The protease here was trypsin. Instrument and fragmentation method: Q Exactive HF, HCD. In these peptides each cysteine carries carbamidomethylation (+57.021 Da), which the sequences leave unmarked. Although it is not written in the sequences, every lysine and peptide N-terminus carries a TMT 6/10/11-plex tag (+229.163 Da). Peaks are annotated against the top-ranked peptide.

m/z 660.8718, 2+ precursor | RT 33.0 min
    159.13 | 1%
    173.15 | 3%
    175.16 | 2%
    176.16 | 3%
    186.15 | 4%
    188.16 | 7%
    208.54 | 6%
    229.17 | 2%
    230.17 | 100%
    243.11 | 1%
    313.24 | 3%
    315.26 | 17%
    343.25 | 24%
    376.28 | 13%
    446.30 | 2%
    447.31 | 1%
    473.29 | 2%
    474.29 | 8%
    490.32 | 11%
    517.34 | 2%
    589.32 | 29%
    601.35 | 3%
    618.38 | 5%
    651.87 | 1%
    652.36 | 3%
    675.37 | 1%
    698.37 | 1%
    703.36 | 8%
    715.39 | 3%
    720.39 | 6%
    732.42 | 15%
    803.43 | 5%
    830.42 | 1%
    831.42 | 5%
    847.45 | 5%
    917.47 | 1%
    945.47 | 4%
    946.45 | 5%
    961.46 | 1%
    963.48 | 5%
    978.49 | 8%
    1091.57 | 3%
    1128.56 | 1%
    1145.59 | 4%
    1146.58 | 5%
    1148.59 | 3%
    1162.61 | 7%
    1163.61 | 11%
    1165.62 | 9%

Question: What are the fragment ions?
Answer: 230.17 [tag ion] | 243.11 [NQ internal] | 315.26 [a1] | 343.25 [b1] | 376.28 [y1] | 446.30 [a2] | 473.29 [y2-NH3] | 474.29 [b2] | 490.32 [y2] | 589.32 [b3] | 601.35 [y3-NH3] | 618.38 [y3] | 651.87 [prec-H2O++] | 652.36 [prec-NH3++] | 675.37 [a4] | 703.36 [b4] | 715.39 [y4-NH3] | 732.42 [y4] | 803.43 [a5] | 830.42 [y5-NH3] | 831.42 [b5] | 847.45 [y5] | 917.47 [a6] | 945.47 [b6] | 961.46 [y6-NH3] | 978.49 [y6]

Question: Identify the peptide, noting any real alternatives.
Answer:
1. LMDNQNK | 99%

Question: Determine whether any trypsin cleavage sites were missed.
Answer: There are none.